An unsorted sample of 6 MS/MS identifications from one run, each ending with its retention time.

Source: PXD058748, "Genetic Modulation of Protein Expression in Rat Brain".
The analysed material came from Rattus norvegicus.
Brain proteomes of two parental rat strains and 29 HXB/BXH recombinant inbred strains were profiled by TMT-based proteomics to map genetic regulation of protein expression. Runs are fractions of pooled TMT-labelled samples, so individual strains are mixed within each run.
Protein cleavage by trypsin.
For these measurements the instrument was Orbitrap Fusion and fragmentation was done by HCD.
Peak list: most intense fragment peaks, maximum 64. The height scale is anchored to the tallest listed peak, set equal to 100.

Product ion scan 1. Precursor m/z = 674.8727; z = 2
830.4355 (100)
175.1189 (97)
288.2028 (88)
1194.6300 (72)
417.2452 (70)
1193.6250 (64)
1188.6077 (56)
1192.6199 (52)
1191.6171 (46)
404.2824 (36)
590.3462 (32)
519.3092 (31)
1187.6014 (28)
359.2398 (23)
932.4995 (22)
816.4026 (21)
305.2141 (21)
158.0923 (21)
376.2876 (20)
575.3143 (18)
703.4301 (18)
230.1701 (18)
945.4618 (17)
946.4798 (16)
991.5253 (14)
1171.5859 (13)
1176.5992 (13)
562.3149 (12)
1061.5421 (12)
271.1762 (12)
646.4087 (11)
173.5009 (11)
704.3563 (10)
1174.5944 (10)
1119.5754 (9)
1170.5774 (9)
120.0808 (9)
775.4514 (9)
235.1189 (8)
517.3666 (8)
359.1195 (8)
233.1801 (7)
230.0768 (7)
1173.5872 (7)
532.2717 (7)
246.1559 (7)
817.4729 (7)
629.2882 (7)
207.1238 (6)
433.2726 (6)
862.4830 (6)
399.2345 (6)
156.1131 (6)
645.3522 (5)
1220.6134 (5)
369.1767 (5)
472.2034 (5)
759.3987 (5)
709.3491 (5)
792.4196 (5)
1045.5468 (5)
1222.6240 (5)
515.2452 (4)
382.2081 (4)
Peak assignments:
  175.12 y1 +R
  288.20 y2 +I
  417.25 y3 +E
  532.27 y4 +D
  759.40 y6 +LN
  830.44 y7 +A
  945.46 y8 +D
  404.28 b1 +[+304.2071]-V
  519.31 b2 +D
  590.35 b3 +A
  703.43 b4 +L
  817.47 b5 +N
  932.50 b6 +D
  1061.54 b7 +E
  158.09 y1-NH3
  271.18 y2-NH3
  399.23 y3-H2O
  515.25 y4-NH3
  629.29 y5-NH3
  376.29 a1
  230.08 int. ND
  359.12 int. NDE
  472.20 int. LNDE
  305.21 intact tag
Top hit: [+304.2071]-VDALNDEIR, very high
Another precursor seems to contribute: [+304.2071]-VLEESELAR, charge 2, m/z 675.38; its peaks: y2 246.16, y3 359.24, b2 517.37, y5 575.31, b3 646.41, y6 704.36, b4 775.45, b5 862.48, y8 946.48, b6 991.53
Eluted at 44.4 min

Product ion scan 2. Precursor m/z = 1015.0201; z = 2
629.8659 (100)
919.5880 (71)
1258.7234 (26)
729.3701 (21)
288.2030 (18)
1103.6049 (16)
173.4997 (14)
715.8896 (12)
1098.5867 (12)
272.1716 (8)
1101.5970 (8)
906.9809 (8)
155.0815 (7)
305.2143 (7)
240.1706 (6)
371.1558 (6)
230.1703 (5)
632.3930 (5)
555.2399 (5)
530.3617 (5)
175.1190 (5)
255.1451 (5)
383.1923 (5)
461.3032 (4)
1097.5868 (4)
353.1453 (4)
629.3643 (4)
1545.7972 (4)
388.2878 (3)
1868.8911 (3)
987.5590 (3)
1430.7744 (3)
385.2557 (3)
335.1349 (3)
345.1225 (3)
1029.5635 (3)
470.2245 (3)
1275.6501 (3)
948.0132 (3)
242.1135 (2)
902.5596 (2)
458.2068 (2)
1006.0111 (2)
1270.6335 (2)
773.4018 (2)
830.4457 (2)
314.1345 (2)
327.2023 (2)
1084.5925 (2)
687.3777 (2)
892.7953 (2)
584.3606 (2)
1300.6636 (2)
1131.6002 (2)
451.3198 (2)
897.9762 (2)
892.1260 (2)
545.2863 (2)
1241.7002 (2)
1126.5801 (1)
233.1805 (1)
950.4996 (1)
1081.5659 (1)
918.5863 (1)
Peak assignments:
  175.12 y1 +R
  272.17 y2 +P
  385.26 y3 +L
  545.29 y4 +C[+57.0215]
  729.37 y6 +PS
  1258.72 y8 +PK[+304.2071]
  629.87 y8++
  687.38 y9++ +D
  1430.77 y10 +G
  715.89 y10++
  1545.80 y11 +D
  773.40 y11++
  906.98 y14++ +PGI
  950.50 y15++ +S
  314.13 b3 +[+42.0106]-SSP
  371.16 b4 +G
  1300.66 b10
  255.15 y2-NH3
  1241.70 y8-NH3
  897.98 y14-H2O++
  353.15 b4-H2O
  1006.01 precursor-H2O++
  155.08 int. PG
  242.11 int. SPG
  345.12 int. PSC[+57.0215]
  383.19 int. PGID
  458.21 int. PSC[+57.0215]L
  530.36 int. PK[+304.2071]
  555.24 int. PGIDGD
  987.56 int. PK[+304.2071]PSC[+57.0215]L
  305.21 intact tag
Top hit: [+42.0106]-SSPGIDGDPK[+304.2071]PSC[+57.0215]LPR, very high
Eluted at 42.3 min

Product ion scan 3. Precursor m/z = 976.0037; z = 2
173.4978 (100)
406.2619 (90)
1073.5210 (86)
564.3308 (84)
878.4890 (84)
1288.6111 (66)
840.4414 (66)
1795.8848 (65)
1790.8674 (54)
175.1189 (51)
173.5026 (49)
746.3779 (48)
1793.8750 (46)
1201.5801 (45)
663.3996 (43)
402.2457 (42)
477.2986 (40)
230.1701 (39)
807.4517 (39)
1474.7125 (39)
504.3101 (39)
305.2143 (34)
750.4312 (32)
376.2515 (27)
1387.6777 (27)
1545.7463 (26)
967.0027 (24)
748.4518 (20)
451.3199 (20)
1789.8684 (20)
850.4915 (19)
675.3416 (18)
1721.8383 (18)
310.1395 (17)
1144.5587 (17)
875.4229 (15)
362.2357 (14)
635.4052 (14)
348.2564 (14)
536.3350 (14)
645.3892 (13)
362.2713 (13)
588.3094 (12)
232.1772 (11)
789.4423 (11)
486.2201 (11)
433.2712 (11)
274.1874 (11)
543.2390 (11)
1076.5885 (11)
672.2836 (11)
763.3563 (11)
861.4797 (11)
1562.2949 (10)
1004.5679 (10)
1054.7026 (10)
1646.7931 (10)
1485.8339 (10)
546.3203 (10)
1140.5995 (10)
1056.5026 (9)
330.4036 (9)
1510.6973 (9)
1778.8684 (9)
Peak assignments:
  175.12 y1 +R
  274.19 y2 +V
  402.25 y3 +Q
  588.31 y5 +GE
  675.34 y6 +S
  746.38 y7 +A
  875.42 y8 +E
  1073.52 y10 +PT
  1144.56 y11 +A
  1201.58 y12 +G
  1288.61 y13 +S
  1387.68 y14 +V
  1474.71 y15 +S
  1545.75 y16 +A
  406.26 b1 +[+304.2071]-T
  477.30 b2 +A
  564.33 b3 +S
  663.40 b4 +V
  750.43 b5 +S
  807.45 b6 +G
  878.49 b7 +A
  1076.59 b9 +PT
  1056.50 y10-NH3
  546.32 b3-H2O
  645.39 b4-H2O
  789.44 b6-H2O
  536.34 a3
  635.41 a4
  850.49 a7
  967.00 precursor-H2O++
  486.22 int. PTEAS
  543.24 int. PTEASG
  305.21 intact tag
Top hit: [+304.2071]-TASVSGAPTEASGEQVR, very high
Eluted at 23.7 min

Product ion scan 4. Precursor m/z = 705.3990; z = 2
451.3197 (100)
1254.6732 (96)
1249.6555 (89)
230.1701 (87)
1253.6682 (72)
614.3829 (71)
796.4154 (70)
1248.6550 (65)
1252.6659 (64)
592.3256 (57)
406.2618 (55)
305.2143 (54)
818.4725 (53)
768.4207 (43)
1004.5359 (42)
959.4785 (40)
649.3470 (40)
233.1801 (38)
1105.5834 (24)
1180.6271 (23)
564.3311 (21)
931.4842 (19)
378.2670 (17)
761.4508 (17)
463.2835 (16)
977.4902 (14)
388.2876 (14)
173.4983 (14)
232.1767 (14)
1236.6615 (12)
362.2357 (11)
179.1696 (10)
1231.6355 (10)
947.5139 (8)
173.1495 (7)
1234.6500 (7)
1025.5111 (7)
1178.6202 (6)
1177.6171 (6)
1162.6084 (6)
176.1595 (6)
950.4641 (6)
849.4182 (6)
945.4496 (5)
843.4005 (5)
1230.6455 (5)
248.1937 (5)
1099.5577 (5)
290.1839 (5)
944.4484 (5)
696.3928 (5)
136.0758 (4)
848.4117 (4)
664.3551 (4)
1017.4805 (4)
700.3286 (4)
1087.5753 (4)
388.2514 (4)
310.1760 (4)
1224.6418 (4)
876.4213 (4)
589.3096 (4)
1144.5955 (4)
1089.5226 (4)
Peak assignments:
  451.32 y1 +K[+304.2071]
  614.38 y2 +Y
  761.45 y3 +F
  818.47 y4 +G
  947.51 y5 +E
  1004.54 y6 +G
  406.26 b1 +[+304.2071]-T
  463.28 b2 +G
  592.33 b3 +E
  649.35 b4 +G
  796.42 b5 +F
  959.48 b6 +Y
  378.27 a1
  564.33 a3
  768.42 a5
  931.48 a6
  696.39 precursor-H2O++
  136.08 immonium Y
  305.21 intact tag
Top hit: [+304.2071]-TGEGFYK[+304.2071], very high
Eluted at 37.7 min

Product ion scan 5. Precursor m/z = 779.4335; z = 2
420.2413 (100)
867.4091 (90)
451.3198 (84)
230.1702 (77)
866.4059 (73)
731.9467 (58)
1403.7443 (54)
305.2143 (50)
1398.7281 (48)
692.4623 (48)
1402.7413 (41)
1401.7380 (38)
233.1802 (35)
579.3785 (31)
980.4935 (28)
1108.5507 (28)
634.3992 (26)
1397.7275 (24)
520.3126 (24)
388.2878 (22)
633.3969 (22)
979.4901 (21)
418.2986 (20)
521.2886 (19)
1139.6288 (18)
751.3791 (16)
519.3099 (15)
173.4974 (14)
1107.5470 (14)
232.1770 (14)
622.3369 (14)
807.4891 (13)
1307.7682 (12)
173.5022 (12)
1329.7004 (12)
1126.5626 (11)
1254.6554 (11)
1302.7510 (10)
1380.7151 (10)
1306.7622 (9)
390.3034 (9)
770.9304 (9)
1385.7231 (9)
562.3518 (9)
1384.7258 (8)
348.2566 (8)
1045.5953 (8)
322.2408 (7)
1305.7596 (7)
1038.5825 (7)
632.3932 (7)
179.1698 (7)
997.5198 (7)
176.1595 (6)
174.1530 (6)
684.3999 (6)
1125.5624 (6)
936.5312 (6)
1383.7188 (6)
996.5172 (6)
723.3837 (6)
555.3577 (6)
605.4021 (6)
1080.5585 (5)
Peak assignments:
  451.32 y1 +K[+304.2071]
  579.38 y2 +Q
  692.46 y3 +L
  807.49 y4 +D
  936.53 y5 +E
  420.24 b1 +[+304.2071]-D
  521.29 b2 +T
  622.34 b3 +T
  751.38 b4 +E
  866.41 b5 +D
  979.49 b6 +L
  1107.55 b7 +Q
  562.35 y2-NH3
  723.38 a4
  305.21 intact tag
Top hit: [+304.2071]-DTTEDLQK[+304.2071], very high
Eluted at 27.8 min

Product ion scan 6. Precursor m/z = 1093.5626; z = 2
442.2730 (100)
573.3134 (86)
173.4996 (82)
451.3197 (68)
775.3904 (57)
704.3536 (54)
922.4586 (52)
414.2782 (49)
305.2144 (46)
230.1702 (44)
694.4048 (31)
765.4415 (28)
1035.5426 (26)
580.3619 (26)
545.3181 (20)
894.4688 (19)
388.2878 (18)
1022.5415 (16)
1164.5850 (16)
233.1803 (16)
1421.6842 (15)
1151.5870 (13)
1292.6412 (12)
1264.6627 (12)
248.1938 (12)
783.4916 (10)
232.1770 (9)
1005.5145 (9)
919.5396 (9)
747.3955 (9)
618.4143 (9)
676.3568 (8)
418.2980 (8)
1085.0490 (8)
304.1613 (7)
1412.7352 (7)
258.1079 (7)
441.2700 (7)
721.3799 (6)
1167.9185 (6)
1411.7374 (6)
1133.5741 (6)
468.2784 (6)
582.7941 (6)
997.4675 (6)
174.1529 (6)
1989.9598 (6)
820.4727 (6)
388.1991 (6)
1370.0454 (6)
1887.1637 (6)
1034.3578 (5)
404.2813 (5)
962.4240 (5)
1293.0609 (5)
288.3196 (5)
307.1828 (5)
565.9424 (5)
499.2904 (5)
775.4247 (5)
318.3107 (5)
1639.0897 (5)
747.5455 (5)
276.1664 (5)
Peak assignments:
  451.32 y1 +K[+304.2071]
  580.36 y2 +E
  694.40 y3 +N
  765.44 y4 +A
  1022.54 y6 +QE
  1151.59 y7 +E
  1264.66 y8 +I
  1411.74 y9 +F
  442.27 b1 +[+304.2071]-H
  573.31 b2 +M
  704.35 b3 +M
  775.39 b4 +A
  922.46 b5 +F
  1035.54 b6 +I
  1164.59 b7 +E
  582.79 b7++
  1292.64 b8 +Q
  1421.68 b9 +E
  1005.51 y6-NH3
  1133.57 y7-H2O
  414.28 a1
  545.32 a2
  676.36 a3
  747.40 a4
  894.47 a5
  1085.05 precursor-NH3++
  258.11 int. EQ
  305.21 intact tag
  1412.74 y9 13C
Top hit: [+304.2071]-HMMAFIEQEANEK[+304.2071], very high
Eluted at 81.7 min